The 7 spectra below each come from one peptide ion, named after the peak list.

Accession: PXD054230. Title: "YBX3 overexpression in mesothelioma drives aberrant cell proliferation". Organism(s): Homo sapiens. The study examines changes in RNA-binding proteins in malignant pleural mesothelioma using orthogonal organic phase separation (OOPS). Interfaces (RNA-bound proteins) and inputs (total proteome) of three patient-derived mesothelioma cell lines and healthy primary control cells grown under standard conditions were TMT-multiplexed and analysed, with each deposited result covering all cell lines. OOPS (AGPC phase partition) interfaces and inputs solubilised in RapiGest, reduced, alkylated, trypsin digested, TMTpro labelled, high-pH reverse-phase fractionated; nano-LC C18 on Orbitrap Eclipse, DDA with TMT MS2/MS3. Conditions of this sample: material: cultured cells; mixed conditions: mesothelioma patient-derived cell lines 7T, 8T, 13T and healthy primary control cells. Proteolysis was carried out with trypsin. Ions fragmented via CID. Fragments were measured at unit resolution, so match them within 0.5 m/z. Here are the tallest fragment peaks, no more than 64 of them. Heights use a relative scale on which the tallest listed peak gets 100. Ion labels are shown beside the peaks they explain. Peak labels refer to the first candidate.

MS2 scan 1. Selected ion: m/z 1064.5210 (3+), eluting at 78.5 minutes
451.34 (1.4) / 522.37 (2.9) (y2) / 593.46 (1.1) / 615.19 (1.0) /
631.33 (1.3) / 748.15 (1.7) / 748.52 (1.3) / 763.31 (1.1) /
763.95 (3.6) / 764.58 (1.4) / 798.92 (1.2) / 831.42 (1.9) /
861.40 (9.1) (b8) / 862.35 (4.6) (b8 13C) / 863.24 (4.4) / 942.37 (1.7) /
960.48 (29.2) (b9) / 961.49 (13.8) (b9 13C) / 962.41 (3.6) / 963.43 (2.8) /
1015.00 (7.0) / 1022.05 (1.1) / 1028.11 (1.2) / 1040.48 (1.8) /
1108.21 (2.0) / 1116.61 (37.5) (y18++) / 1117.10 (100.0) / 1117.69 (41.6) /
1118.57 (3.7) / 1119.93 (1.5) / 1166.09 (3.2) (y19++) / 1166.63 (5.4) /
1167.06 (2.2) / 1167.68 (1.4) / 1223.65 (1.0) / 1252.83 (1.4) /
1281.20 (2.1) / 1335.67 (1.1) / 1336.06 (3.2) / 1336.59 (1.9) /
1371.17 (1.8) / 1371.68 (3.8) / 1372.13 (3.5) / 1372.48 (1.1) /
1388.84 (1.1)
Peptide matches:
* [Acetyl]-SEASSEDLVPPLEAGAAPYREEEEAAK[TMTpro], probability 0.90

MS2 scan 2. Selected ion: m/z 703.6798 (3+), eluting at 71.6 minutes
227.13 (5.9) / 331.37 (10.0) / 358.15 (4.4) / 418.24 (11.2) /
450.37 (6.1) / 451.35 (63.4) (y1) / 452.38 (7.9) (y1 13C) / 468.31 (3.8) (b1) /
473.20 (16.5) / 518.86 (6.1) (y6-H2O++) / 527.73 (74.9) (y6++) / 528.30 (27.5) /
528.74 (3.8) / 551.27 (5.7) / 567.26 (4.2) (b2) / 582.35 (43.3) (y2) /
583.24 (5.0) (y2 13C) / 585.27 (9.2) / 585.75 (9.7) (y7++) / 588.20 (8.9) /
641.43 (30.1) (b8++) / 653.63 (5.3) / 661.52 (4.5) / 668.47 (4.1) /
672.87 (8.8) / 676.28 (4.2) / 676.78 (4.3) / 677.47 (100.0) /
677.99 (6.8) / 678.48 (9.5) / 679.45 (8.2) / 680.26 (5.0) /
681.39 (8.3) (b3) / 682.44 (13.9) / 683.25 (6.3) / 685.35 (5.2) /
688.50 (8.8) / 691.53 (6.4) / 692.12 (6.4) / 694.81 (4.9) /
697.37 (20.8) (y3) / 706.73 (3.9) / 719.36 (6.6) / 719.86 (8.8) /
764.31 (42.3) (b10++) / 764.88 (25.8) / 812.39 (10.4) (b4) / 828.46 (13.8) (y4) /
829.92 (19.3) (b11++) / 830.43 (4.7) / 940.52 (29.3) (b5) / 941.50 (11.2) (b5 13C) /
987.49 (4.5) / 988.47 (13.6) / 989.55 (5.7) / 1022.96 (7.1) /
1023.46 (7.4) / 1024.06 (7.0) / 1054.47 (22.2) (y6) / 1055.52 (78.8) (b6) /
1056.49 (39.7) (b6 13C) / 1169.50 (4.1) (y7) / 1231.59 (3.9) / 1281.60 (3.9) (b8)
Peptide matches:
* [TMTpro]-YVNMQDPEMDMK[TMTpro], probability 0.99

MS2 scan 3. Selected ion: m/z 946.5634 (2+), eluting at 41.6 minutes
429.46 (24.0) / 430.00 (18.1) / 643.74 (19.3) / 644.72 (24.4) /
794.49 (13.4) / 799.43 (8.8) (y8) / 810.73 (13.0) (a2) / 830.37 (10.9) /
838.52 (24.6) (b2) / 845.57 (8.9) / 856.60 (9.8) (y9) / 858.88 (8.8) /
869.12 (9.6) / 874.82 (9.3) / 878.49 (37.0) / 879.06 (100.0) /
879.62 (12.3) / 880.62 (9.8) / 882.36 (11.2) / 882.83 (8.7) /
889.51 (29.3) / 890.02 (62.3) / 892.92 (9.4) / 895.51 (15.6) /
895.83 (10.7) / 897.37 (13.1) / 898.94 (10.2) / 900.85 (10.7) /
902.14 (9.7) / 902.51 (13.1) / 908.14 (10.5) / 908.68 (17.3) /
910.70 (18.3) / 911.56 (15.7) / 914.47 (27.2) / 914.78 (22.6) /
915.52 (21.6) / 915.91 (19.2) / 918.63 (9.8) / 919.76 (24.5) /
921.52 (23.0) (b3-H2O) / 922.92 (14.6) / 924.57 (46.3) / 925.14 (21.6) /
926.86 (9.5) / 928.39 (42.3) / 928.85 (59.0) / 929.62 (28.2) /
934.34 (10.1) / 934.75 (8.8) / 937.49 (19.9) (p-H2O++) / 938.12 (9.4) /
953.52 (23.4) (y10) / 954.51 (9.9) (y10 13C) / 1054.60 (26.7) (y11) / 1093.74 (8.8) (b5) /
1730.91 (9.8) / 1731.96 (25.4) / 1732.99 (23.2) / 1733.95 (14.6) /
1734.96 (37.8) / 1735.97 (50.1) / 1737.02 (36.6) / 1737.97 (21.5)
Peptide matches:
* [TMTpro]-TK[TMTpro]TPGPGAQSALR, probability 0.90

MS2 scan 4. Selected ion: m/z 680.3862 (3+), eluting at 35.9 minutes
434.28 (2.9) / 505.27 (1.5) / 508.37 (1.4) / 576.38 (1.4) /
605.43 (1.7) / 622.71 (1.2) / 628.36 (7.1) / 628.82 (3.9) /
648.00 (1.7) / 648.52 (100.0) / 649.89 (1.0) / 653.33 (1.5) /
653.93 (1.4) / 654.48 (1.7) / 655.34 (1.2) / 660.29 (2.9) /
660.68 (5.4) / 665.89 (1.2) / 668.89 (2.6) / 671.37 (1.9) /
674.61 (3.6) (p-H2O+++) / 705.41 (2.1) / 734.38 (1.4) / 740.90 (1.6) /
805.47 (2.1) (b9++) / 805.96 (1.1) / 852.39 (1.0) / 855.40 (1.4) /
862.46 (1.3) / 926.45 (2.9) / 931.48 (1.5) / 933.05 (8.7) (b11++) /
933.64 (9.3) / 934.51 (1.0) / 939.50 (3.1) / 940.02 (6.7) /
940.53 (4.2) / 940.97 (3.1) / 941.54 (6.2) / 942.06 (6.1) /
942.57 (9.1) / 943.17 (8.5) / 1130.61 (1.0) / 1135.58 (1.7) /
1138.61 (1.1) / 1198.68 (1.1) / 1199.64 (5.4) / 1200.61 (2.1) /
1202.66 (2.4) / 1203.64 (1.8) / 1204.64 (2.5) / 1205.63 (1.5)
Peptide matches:
* [TMTpro]-QATENAK[TMTpro]EEVRR, probability 0.90

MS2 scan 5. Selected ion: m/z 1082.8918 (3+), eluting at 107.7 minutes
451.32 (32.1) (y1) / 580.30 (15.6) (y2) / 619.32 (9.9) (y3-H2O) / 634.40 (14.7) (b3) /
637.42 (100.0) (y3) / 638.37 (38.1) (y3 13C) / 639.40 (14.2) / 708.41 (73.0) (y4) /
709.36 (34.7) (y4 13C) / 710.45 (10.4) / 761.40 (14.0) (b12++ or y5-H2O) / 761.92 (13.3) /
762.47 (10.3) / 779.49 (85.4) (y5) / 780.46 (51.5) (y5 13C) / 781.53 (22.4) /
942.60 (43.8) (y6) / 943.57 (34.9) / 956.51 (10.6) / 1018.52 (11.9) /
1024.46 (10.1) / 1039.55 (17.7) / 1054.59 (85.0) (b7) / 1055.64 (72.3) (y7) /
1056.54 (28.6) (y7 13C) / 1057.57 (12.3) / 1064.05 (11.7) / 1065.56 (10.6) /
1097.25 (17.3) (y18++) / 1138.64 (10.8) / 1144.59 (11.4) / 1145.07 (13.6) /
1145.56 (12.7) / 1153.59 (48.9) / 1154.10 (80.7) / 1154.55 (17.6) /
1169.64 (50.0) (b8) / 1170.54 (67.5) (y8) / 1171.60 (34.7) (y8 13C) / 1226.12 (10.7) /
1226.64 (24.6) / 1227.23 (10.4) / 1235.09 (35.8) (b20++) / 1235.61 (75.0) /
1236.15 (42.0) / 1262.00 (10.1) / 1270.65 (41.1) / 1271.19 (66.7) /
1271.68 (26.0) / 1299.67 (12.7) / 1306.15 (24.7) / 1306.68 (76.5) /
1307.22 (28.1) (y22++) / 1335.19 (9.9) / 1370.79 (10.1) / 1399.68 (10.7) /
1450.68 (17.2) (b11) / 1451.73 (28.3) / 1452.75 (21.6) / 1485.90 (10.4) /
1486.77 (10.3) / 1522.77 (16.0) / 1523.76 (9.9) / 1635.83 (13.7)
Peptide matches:
* [TMTpro]-DDVSSFVDPALALQDAQDLYAAGEK[TMTpro], probability 0.99

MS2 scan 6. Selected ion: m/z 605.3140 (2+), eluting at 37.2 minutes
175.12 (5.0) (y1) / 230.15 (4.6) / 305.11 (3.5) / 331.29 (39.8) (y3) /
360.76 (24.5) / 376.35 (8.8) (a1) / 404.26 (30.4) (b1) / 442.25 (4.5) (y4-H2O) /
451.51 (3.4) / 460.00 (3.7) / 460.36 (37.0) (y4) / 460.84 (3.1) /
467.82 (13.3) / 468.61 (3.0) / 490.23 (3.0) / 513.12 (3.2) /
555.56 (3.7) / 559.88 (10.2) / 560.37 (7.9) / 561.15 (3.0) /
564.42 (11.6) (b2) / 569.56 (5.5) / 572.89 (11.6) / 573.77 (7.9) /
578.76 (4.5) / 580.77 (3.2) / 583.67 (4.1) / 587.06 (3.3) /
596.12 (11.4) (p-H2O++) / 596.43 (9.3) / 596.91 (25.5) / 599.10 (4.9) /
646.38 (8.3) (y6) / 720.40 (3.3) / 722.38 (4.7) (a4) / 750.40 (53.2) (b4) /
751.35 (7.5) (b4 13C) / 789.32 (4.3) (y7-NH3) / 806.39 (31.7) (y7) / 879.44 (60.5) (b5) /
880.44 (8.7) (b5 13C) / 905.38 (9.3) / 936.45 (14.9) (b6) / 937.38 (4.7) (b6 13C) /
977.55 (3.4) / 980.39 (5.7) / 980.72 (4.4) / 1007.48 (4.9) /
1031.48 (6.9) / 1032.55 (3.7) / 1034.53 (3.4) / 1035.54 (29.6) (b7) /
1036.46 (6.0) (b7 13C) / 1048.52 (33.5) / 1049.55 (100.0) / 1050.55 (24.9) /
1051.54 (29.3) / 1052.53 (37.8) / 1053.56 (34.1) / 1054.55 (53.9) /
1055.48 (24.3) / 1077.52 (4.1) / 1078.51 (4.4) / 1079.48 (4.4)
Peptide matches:
* [TMTpro]-VC[Carbamidomethyl]GEEGVR, probability 0.99

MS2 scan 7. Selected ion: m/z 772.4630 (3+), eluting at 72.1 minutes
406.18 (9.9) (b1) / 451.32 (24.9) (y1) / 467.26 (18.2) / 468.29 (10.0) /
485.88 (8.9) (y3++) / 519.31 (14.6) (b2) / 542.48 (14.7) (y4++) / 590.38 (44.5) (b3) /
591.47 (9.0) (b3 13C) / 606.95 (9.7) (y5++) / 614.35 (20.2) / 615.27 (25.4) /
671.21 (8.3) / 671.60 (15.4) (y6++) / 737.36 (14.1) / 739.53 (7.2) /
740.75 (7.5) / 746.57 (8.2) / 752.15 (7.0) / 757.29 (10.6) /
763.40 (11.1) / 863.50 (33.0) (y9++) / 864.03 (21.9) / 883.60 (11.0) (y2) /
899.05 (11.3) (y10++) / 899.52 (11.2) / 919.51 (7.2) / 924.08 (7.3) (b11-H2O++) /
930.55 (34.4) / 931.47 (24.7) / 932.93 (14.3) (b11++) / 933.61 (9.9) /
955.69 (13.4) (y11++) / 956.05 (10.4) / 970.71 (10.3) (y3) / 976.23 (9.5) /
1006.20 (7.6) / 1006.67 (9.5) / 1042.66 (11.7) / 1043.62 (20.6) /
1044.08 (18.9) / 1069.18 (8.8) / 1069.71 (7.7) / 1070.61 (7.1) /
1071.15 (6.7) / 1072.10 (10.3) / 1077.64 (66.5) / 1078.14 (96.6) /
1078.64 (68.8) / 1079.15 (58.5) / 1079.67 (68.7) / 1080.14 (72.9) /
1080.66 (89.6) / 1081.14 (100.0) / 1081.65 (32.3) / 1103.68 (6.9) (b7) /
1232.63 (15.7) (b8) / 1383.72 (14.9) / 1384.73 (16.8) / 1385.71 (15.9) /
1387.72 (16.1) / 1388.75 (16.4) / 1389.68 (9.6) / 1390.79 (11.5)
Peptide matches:
* [TMTpro]-TLAPTWEELSK[TMTpro]K[TMTpro], probability 0.90